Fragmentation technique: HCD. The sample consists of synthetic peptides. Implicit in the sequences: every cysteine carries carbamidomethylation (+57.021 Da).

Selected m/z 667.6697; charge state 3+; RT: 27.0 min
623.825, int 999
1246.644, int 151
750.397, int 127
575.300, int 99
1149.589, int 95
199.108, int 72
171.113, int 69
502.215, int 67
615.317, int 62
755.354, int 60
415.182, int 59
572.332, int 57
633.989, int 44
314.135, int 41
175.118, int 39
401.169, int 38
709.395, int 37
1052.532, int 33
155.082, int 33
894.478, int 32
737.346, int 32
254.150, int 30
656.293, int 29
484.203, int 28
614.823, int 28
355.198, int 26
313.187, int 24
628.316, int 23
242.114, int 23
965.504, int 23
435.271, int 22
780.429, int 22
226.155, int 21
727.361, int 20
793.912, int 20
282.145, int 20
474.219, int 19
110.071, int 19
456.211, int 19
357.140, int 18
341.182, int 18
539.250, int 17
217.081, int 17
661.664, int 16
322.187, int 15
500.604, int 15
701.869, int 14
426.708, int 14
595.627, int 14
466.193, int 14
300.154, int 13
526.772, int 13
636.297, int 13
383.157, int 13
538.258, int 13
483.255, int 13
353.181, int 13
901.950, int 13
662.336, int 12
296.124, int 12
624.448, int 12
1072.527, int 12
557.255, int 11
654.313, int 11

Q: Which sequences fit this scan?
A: TPTDSPGVPPSANAHHLFR
How sure: 99%

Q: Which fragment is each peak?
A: 110.07 = immonium H, 155.08 = internal PG, 171.11 = a2, 175.12 = y1, 199.11 = b2, 217.08 = internal TD, 242.11 = internal SPG, 254.15 = internal PGV, 282.15 = b3-H2O, 296.12 = internal PTD-H2O, 300.15 = b3, 314.14 = internal PTD, 322.19 = y2, 341.18 = internal SPGV, 353.18 = internal PPSA, 355.20 = y5++, 357.14 = internal DSPG, 401.17 = internal PTDS, 415.18 = b4, 435.27 = y3, 474.22 = a5, 483.26 = y8++, 484.20 = b5-H2O, 502.22 = b5, 526.77 = y9++, 538.26 = internal PPSANA, 572.33 = y4, 575.30 = y10++, 614.82 = y11-H2O++, 615.32 = y11-NH3++, 623.83 = y11++, 633.99 = y18+++, 656.29 = b7, 661.66 = prec-H2O+++, 701.87 = y13++, 709.40 = y5, 727.36 = a8, 737.35 = b8-H2O, 750.40 = y14++, 755.35 = b8, 780.43 = y6, 793.91 = y15++, 901.95 = y17++, 965.50 = y8, 1052.53 = y9, 1149.59 = y10, 1246.64 = y11